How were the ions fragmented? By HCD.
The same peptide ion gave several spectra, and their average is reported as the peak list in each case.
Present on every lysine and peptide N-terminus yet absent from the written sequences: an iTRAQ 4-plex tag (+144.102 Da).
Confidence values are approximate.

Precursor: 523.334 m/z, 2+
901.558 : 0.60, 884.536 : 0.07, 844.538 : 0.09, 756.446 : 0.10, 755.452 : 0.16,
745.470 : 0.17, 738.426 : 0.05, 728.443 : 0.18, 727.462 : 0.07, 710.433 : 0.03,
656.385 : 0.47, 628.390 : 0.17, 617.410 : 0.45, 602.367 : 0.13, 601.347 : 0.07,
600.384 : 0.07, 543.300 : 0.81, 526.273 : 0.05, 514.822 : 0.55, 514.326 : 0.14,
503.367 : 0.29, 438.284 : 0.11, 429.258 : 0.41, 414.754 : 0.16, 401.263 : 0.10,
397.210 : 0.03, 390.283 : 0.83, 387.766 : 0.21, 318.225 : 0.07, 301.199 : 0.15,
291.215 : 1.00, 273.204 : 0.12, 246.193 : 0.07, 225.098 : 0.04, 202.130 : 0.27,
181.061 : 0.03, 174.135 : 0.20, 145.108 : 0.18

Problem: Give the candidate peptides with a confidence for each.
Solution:
* GVQNIVK, 99%

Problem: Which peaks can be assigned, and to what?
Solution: 145.108 intact tag, 174.135 a1, 202.130 b1, 273.204 a2, 291.215 y1, 301.199 b2, 390.283 y2, 401.263 a3, 429.258 b3, 503.367 y3, 514.326 precursor-H2O++, 514.822 precursor-NH3++, 526.273 b4-NH3, 543.300 b4, 600.384 y4-NH3, 617.410 y4, 628.390 a5, 656.385 b5, 727.462 a6, 728.443 y5-NH3, 738.426 b6-NH3, 745.470 y5, 755.452 b6, 756.446 b6 isotope, 844.538 y6

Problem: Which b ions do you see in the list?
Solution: b1, b2, b3, b4, b5 and b6.